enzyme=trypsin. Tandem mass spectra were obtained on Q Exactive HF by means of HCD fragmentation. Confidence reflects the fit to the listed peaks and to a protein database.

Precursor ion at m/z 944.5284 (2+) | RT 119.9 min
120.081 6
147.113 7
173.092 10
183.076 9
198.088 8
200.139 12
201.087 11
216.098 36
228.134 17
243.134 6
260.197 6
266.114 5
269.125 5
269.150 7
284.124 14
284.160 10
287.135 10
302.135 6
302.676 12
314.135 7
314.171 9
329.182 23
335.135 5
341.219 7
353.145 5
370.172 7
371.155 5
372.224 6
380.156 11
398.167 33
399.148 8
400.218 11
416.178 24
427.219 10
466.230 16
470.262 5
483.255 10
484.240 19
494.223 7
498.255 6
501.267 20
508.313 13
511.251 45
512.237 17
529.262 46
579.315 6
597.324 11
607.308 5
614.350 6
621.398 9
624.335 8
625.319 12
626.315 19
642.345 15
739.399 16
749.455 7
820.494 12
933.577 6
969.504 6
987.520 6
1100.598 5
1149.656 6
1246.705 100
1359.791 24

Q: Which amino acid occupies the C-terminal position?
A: K = lysine.

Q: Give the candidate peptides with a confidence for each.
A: EATNILPSEIAQITFLK - 99%

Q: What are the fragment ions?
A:
- 120.081: imm(F)
- 147.113: y1
- 173.092: a2
- 183.076: b2-H2O
- 198.088: internal-TN-H2O
- 200.139: internal-NI-CO
- 201.087: b2
- 216.098: internal-TN
- 228.134: internal-NI
- 243.134: internal-EI
- 260.197: y2
- 269.125: internal-ATN-H2O
- 284.124: b3-H2O
- 287.135: internal-ATN
- 302.135: b3
- 314.135: internal-PSE
- 314.171: internal-EIA
- 329.182: internal-TNI
- 341.219: internal-NIL
- 398.167: b4-H2O
- 399.148: b4-NH3
- 400.218: internal-ATNI
- 416.178: b4
- 427.219: internal-LPSE
- 498.255: internal-PSEIA
- 501.267: a5
- 508.313: y4
- 511.251: b5-H2O
- 512.237: b5-NH3
- 529.262: b5
- 614.350: a6
- 621.398: y5
- 624.335: b6-H2O
- 625.319: b6-NH3
- 626.315: internal-PSEIAQ
- 642.345: b6
- 739.399: b7
- 749.455: y6
- 820.494: y7
- 933.577: y8
- 1149.656: y10
- 1246.705: y11
- 1359.791: y12

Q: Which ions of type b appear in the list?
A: b2, b3, b4, b5, b6 and b7.